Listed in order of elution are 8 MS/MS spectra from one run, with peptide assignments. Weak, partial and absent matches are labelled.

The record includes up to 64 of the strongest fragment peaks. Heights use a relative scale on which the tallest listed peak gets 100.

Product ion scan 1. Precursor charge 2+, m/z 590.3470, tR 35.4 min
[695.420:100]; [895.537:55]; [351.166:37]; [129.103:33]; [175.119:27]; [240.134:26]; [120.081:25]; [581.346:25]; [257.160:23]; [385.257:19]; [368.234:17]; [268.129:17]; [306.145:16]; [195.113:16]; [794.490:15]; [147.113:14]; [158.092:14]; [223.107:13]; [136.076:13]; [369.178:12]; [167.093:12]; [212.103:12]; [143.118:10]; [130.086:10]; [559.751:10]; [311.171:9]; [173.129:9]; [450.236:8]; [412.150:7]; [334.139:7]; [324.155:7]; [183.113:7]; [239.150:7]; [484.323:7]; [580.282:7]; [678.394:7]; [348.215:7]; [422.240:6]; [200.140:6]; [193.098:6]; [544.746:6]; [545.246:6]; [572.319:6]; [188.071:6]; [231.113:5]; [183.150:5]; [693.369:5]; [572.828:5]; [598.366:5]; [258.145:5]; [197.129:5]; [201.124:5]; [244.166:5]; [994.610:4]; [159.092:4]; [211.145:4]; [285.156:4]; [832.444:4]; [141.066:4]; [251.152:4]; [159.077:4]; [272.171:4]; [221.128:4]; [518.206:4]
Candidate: (cam)-QVTVPNVPIR
Conf.: fairly high, 85%
Error: +1.9 ppm
Bonds covered: 8 of 9
Annotated peaks:
[695.420:100] [y6]; [895.537:55] [y8]; [351.166:37] [?]; [129.103:33] [?]; [175.119:27] [y1]; [240.134:26] [?]; [120.081:25] [?]; [581.346:25] [precursor-H2O++]; [257.160:23] [a2]; [385.257:19] [y3]; [368.234:17] [y3-NH3]; [268.129:17] [b2-NH3]; [306.145:16] [?]; [195.113:16] [?]; [794.490:15] [y7]; [147.113:14] [?]; [158.092:14] [a1]; [223.107:13] [?]; [136.076:13] [?]; [369.178:12] [b3-NH3]; [167.093:12] [?]; [212.103:12] [int. PN]; [143.118:10] [?]; [130.086:10] [?]; [559.751:10] [?]; [311.171:9] [int. VPN]; [173.129:9] [int. VT-CO]; [450.236:8] [?]; [412.150:7] [?]; [334.139:7] [?]; [324.155:7] [?]; [183.113:7] [int. VT-H2O]; [239.150:7] [?]; [484.323:7] [y4]; [580.282:7] [?]; [678.394:7] [y6-NH3]; [348.215:7] [y6++]; [422.240:6] [?]; [200.140:6] [?]; [193.098:6] [?]; [544.746:6] [?]; [545.246:6] [?]; [572.319:6] [?]; [188.071:6] [?]; [231.113:5] [?]; [183.150:5] [int. PI-CO]; [693.369:5] [?]; [572.828:5] [?]; [598.366:5] [y5]; [258.145:5] [?]; [197.129:5] [int. VP]; [201.124:5] [int. VT]; [244.166:5] [?]; [994.610:4] [y9]; [159.092:4] [?]; [211.145:4] [int. PI]; [285.156:4] [b2]; [832.444:4] [?]; [141.066:4] [?]; [251.152:4] [?]; [159.077:4] [?]; [272.171:4] [?]; [221.128:4] [?]; [518.206:4] [?]

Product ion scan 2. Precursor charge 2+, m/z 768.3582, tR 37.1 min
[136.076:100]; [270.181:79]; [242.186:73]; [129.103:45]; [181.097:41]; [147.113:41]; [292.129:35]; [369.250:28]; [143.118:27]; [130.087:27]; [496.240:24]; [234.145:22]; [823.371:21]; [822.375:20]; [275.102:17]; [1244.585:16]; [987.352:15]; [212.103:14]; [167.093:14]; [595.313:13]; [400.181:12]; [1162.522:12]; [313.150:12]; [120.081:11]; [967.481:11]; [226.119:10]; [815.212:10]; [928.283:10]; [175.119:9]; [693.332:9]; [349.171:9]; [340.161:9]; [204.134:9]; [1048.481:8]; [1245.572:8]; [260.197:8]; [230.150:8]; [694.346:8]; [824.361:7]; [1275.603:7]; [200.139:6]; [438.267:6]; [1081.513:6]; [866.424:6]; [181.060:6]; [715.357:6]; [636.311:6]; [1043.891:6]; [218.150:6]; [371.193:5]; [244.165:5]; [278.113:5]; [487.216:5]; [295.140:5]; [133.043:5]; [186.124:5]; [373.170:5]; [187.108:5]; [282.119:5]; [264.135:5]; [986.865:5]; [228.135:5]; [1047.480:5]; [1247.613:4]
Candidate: YQYNTD(cam)VVFDSK
Conf.: medium, 75%
Annotated peaks:
[136.076:100] [Imm-Y]; [270.181:79] [?]; [242.186:73] [?]; [129.103:45] [y1-H2O]; [181.097:41] [?]; [147.113:41] [y1]; [292.129:35] [b2]; [369.250:28] [?]; [143.118:27] [?]; [130.087:27] [y1-NH3]; [496.240:24] [y4]; [234.145:22] [y2]; [823.371:21] [?]; [822.375:20] [?]; [275.102:17] [b2-NH3]; [1244.585:16] [y10]; [987.352:15] [?]; [212.103:14] [?]; [167.093:14] [?]; [595.313:13] [y5]; [400.181:12] [?]; [1162.522:12] [?]; [313.150:12] [?]; [120.081:11] [Imm-F]; [967.481:11] [y8]; [226.119:10] [?]; [815.212:10] [?]; [928.283:10] [?]; [175.119:9] [?]; [693.332:9] [?]; [349.171:9] [y3]; [340.161:9] [?]; [204.134:9] [?]; [1048.481:8] [?]; [1245.572:8] [?]; [260.197:8] [?]; [230.150:8] [?]; [694.346:8] [?]; [824.361:7] [?]; [1275.603:7] [?]; [200.139:6] [?]; [438.267:6] [?]; [1081.513:6] [y9]; [866.424:6] [y7]; [181.060:6] [?]; [715.357:6] [?]; [636.311:6] [?]; [1043.891:6] [?]; [218.150:6] [?]; [371.193:5] [int. D(cam)VV]; [244.165:5] [?]; [278.113:5] [?]; [487.216:5] [int. NTD(cam)V]; [295.140:5] [?]; [133.043:5] [?]; [186.124:5] [?]; [373.170:5] [int. TD(cam)V]; [187.108:5] [?]; [282.119:5] [?]; [264.135:5] [a2]; [986.865:5] [?]; [228.135:5] [?]; [1047.480:5] [?]; [1247.613:4] [?]

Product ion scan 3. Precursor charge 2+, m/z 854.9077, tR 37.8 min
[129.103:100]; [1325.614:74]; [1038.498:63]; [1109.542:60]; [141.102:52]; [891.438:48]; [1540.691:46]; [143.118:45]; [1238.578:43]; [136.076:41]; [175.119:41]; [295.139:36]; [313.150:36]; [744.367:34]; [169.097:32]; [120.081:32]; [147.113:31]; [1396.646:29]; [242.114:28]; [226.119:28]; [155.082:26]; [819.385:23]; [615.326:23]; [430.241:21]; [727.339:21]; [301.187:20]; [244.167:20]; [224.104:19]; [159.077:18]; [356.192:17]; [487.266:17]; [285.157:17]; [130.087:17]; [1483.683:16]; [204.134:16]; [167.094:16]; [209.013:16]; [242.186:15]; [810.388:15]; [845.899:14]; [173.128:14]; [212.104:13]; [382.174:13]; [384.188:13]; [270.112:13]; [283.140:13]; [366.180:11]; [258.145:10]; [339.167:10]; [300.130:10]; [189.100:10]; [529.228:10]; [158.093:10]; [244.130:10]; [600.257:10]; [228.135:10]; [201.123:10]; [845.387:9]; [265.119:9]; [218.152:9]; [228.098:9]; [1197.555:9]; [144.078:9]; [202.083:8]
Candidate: unassigned

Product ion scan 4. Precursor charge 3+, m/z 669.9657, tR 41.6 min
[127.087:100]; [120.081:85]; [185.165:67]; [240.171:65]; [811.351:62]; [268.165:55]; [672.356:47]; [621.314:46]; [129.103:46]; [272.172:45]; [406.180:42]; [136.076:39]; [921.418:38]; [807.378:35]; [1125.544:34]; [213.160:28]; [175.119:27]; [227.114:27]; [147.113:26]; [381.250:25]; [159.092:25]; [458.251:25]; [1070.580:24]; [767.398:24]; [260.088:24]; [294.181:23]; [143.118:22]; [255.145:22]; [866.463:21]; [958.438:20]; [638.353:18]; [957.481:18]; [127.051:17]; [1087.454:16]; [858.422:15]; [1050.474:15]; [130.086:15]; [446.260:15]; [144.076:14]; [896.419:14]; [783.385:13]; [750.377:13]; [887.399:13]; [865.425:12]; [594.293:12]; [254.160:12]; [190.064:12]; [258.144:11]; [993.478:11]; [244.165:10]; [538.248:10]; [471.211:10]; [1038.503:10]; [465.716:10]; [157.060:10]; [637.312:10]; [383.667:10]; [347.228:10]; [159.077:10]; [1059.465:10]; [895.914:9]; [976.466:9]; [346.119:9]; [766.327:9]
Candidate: (cam)-C(cam)PRPQDFENGEYWPR
Conf.: fairly high, 85%
Error: +2.9 ppm
Bonds covered: 10 of 14
Annotated peaks:
[127.087:100] [?]; [120.081:85] [Imm-F]; [185.165:67] [?]; [240.171:65] [?]; [811.351:62] [b6]; [268.165:55] [?]; [672.356:47] [?]; [621.314:46] [y4]; [129.103:46] [?]; [272.172:45] [y2]; [406.180:42] [b6++]; [136.076:39] [Imm-Y]; [921.418:38] [y7]; [807.378:35] [y6]; [1125.544:34] [?]; [213.160:28] [?]; [175.119:27] [y1]; [227.114:27] [?]; [147.113:26] [?]; [381.250:25] [?]; [159.092:25] [Imm-W]; [458.251:25] [y3]; [1070.580:24] [?]; [767.398:24] [?]; [260.088:24] [?]; [294.181:23] [?]; [143.118:22] [?]; [255.145:22] [y2-NH3]; [866.463:21] [?]; [958.438:20] [?]; [638.353:18] [?]; [957.481:18] [?]; [127.051:17] [?]; [1087.454:16] [b8]; [858.422:15] [?]; [1050.474:15] [y8]; [130.086:15] [?]; [446.260:15] [?]; [144.076:14] [?]; [896.419:14] [y14++ iso1]; [783.385:13] [?]; [750.377:13] [?]; [887.399:13] [y14-NH3++]; [865.425:12] [?]; [594.293:12] [?]; [254.160:12] [y2-H2O]; [190.064:12] [a1]; [258.144:11] [?]; [993.478:11] [?]; [244.165:10] [?]; [538.248:10] [?]; [471.211:10] [b3]; [1038.503:10] [?]; [465.716:10] [?]; [157.060:10] [?]; [637.312:10] [?]; [383.667:10] [?]; [347.228:10] [?]; [159.077:10] [?]; [1059.465:10] [a8]; [895.914:9] [y14++]; [976.466:9] [?]; [346.119:9] [?]; [766.327:9] [?]

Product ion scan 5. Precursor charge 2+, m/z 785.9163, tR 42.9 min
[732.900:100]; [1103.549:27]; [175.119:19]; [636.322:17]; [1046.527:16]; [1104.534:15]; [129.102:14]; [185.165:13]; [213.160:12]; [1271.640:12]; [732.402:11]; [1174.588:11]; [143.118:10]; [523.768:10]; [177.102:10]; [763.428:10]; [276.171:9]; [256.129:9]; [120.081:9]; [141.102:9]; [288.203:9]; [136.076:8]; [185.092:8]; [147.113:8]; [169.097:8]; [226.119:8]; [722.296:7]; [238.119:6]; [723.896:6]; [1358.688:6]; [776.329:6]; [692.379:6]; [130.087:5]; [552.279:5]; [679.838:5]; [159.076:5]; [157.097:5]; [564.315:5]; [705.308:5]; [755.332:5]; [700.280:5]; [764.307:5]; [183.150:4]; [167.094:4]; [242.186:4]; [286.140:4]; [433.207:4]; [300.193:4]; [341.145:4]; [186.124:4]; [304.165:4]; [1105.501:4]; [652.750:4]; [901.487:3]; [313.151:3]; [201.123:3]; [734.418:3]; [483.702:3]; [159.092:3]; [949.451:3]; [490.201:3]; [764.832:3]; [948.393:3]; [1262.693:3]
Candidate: VLSPAGPE(cam)AQFELR
Conf.: medium, 70%
Annotated peaks:
[732.900:100] [?]; [1103.549:27] [y9]; [175.119:19] [y1]; [636.322:17] [y11++]; [1046.527:16] [y8]; [1104.534:15] [?]; [129.102:14] [?]; [185.165:13] [a2]; [213.160:12] [b2]; [1271.640:12] [y11]; [732.402:11] [?]; [1174.588:11] [y10]; [143.118:10] [?]; [523.768:10] [y8++]; [177.102:10] [?]; [763.428:10] [?]; [276.171:9] [?]; [256.129:9] [int. SPA]; [120.081:9] [Imm-F]; [141.102:9] [?]; [288.203:9] [y2]; [136.076:8] [?]; [185.092:8] [?]; [147.113:8] [?]; [169.097:8] [?]; [226.119:8] [int. PAG]; [722.296:7] [?]; [238.119:6] [int. SPA-H2O]; [723.896:6] [?]; [1358.688:6] [?]; [776.329:6] [?]; [692.379:6] [y5]; [130.087:5] [?]; [552.279:5] [y9++]; [679.838:5] [y12++]; [159.076:5] [?]; [157.097:5] [?]; [564.315:5] [y4]; [705.308:5] [?]; [755.332:5] [?]; [700.280:5] [?]; [764.307:5] [?]; [183.150:4] [?]; [167.094:4] [?]; [242.186:4] [?]; [286.140:4] [?]; [433.207:4] [?]; [300.193:4] [b3]; [341.145:4] [int. GPE(cam)]; [186.124:4] [?]; [304.165:4] [?]; [1105.501:4] [?]; [652.750:4] [?]; [901.487:3] [?]; [313.151:3] [int. SPAG]; [201.123:3] [?]; [734.418:3] [?]; [483.702:3] [?]; [159.092:3] [?]; [949.451:3] [?]; [490.201:3] [?]; [764.832:3] [?]; [948.393:3] [?]; [1262.693:3] [?]

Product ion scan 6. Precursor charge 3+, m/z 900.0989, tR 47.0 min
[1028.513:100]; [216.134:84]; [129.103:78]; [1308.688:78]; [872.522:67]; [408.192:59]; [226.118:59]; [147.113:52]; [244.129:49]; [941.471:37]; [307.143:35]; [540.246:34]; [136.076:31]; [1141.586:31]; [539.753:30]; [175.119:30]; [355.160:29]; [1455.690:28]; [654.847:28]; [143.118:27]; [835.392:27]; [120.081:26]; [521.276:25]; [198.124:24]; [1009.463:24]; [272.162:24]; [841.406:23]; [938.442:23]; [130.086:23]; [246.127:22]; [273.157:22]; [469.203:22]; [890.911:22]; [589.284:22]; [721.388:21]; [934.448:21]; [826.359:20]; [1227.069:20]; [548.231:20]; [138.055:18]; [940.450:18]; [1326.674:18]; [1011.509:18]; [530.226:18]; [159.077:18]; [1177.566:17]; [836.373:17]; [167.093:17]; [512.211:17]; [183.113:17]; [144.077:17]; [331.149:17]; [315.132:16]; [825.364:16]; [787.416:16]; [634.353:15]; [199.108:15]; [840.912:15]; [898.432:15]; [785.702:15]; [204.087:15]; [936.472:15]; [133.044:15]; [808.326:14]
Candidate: TSQSGSPSSPTPQENAISGYSLLTC(cam)K via the M+1 peak
Conf.: high, 98%
Bonds covered: 13 of 25
Annotated peaks:
[1028.513:100] [y9]; [216.134:84] [?]; [129.103:78] [y1-H2O]; [1308.688:78] [?]; [872.522:67] [?]; [408.192:59] [y3]; [226.118:59] [?]; [147.113:52] [y1]; [244.129:49] [?]; [941.471:37] [y8]; [307.143:35] [y2]; [540.246:34] [?]; [136.076:31] [Imm-Y]; [1141.586:31] [y10]; [539.753:30] [?]; [175.119:30] [?]; [355.160:29] [int. PQE]; [1455.690:28] [y13]; [654.847:28] [y12-H2O++]; [143.118:27] [?]; [835.392:27] [?]; [120.081:26] [?]; [521.276:25] [y4]; [198.124:24] [?]; [1009.463:24] [?]; [272.162:24] [int. AIS]; [841.406:23] [?]; [938.442:23] [?]; [130.086:23] [y1-NH3]; [246.127:22] [?]; [273.157:22] [?]; [469.203:22] [int. PQEN]; [890.911:22] [?]; [589.284:22] [?]; [721.388:21] [y6]; [934.448:21] [?]; [826.359:20] [?]; [1227.069:20] [?]; [548.231:20] [b6]; [138.055:18] [?]; [940.450:18] [?]; [1326.674:18] [y12]; [1011.509:18] [?]; [530.226:18] [b6-H2O]; [159.077:18] [?]; [1177.566:17] [?]; [836.373:17] [?]; [167.093:17] [?]; [512.211:17] [?]; [183.113:17] [?]; [144.077:17] [?]; [331.149:17] [?]; [315.132:16] [int. ENA]; [825.364:16] [?]; [787.416:16] [?]; [634.353:15] [y5]; [199.108:15] [?]; [840.912:15] [y15++]; [898.432:15] [?]; [785.702:15] [?]; [204.087:15] [?]; [936.472:15] [?]; [133.044:15] [Imm-C(cam)]; [808.326:14] [?]

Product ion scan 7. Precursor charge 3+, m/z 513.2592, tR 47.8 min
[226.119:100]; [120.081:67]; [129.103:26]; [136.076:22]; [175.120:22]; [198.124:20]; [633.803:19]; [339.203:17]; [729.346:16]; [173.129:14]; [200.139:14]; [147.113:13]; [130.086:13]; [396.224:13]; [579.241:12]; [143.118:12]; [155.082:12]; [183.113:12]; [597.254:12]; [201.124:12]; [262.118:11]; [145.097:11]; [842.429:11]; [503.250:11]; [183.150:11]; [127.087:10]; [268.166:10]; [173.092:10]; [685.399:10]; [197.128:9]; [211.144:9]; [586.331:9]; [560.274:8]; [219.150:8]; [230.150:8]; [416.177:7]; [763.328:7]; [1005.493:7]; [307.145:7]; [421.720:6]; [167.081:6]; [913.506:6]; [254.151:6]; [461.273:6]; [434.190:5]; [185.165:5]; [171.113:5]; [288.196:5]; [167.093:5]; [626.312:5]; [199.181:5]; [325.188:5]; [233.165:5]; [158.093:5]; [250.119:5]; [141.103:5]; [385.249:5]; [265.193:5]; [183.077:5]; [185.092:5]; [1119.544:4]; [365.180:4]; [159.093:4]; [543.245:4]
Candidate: ATVFNYLSH(cam)C(cam)IR
Conf.: medium, 70%
Annotated peaks:
[226.119:100] [?]; [120.081:67] [Imm-F]; [129.103:26] [?]; [136.076:22] [Imm-Y]; [175.120:22] [y1]; [198.124:20] [?]; [633.803:19] [y9++]; [339.203:17] [?]; [729.346:16] [y5]; [173.129:14] [?]; [200.139:14] [?]; [147.113:13] [?]; [130.086:13] [?]; [396.224:13] [?]; [579.241:12] [?]; [143.118:12] [?]; [155.082:12] [b2-H2O]; [183.113:12] [?]; [597.254:12] [?]; [201.124:12] [?]; [262.118:11] [?]; [145.097:11] [a2]; [842.429:11] [y6]; [503.250:11] [y7++]; [183.150:11] [?]; [127.087:10] [?]; [268.166:10] [?]; [173.092:10] [b2]; [685.399:10] [?]; [197.128:9] [?]; [211.144:9] [?]; [586.331:9] [?]; [560.274:8] [y8++]; [219.150:8] [?]; [230.150:8] [?]; [416.177:7] [?]; [763.328:7] [?]; [1005.493:7] [y7]; [307.145:7] [?]; [421.720:6] [y6++]; [167.081:6] [?]; [913.506:6] [?]; [254.151:6] [b3-H2O]; [461.273:6] [?]; [434.190:5] [?]; [185.165:5] [?]; [171.113:5] [?]; [288.196:5] [?]; [167.093:5] [?]; [626.312:5] [?]; [199.181:5] [?]; [325.188:5] [?]; [233.165:5] [?]; [158.093:5] [y1-NH3]; [250.119:5] [?]; [141.103:5] [?]; [385.249:5] [?]; [265.193:5] [?]; [183.077:5] [?]; [185.092:5] [?]; [1119.544:4] [y8]; [365.180:4] [y5++]; [159.093:4] [?]; [543.245:4] [?]

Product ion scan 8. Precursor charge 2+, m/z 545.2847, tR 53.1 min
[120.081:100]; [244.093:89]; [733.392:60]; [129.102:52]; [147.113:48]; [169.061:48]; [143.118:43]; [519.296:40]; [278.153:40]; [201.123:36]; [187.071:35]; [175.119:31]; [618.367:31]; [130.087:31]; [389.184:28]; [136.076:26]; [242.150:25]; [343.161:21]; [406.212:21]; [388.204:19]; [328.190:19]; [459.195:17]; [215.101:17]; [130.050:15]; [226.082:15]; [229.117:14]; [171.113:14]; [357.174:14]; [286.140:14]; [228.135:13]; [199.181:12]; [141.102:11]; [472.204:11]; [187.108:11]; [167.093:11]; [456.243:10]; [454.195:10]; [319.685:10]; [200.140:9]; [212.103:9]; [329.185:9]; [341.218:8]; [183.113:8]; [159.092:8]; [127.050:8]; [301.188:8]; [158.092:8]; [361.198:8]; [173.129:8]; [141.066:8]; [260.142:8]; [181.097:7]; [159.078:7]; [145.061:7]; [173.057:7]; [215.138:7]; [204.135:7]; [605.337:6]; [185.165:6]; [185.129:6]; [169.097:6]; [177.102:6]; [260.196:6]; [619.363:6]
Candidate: (fo)-SGALDVLQMK
Conf.: medium, 75%
Annotated peaks:
[120.081:100] [?]; [244.093:89] [b3]; [733.392:60] [y6]; [129.102:52] [y1-H2O]; [147.113:48] [y1]; [169.061:48] [?]; [143.118:43] [?]; [519.296:40] [y4]; [278.153:40] [y2]; [201.123:36] [?]; [187.071:35] [?]; [175.119:31] [?]; [618.367:31] [y5]; [130.087:31] [y1-NH3]; [389.184:28] [y3-NH3]; [136.076:26] [?]; [242.150:25] [int. GAL]; [343.161:21] [?]; [406.212:21] [y3]; [388.204:19] [y3-H2O]; [328.190:19] [?]; [459.195:17] [?]; [215.101:17] [?]; [130.050:15] [?]; [226.082:15] [b3-H2O]; [229.117:14] [?]; [171.113:14] [?]; [357.174:14] [b4]; [286.140:14] [?]; [228.135:13] [?]; [199.181:12] [?]; [141.102:11] [?]; [472.204:11] [b5]; [187.108:11] [?]; [167.093:11] [?]; [456.243:10] [int. DVLQ]; [454.195:10] [b5-H2O]; [319.685:10] [?]; [200.140:9] [?]; [212.103:9] [?]; [329.185:9] [a4]; [341.218:8] [int. VLQ]; [183.113:8] [?]; [159.092:8] [?]; [127.050:8] [?]; [301.188:8] [?]; [158.092:8] [?]; [361.198:8] [?]; [173.129:8] [?]; [141.066:8] [?]; [260.142:8] [y2-H2O]; [181.097:7] [?]; [159.078:7] [?]; [145.061:7] [a2]; [173.057:7] [b2]; [215.138:7] [?]; [204.135:7] [?]; [605.337:6] [?]; [185.165:6] [?]; [185.129:6] [?]; [169.097:6] [?]; [177.102:6] [?]; [260.196:6] [?]; [619.363:6] [?]

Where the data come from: Digest: trypsin. These are HCD spectra acquired on Q Exactive HF.